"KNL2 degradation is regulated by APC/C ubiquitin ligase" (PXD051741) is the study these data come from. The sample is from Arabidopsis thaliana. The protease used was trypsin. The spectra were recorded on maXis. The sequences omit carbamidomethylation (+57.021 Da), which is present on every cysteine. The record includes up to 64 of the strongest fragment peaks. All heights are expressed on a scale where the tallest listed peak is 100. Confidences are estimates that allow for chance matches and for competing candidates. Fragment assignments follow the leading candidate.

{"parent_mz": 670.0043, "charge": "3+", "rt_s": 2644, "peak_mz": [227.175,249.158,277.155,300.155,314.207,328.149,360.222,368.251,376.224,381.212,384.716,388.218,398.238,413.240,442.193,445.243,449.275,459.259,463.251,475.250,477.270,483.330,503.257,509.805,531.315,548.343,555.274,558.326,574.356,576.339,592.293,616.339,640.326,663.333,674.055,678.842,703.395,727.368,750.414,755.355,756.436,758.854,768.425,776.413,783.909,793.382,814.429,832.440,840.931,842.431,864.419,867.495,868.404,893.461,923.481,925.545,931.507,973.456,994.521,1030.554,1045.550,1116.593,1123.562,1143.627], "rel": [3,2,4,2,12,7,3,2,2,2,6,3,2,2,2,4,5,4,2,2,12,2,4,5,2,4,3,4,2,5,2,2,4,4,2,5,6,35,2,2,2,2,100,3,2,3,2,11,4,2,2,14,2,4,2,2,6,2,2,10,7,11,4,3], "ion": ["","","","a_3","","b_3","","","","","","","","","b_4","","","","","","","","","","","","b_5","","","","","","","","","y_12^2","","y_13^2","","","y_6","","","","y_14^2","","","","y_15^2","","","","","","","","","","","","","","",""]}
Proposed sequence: (ac)-ADVNLPPSDSVDNRLPEK
Estimated probability: 0.90
Mods: acetylation on the N-terminus; Theoretical neutral mass: 2006.9909 Da; Intensity explained: 16%; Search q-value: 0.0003; Neutral mass: 2006.991 Da; Order taken from the database: A1-V3, P7-D12, N13-K18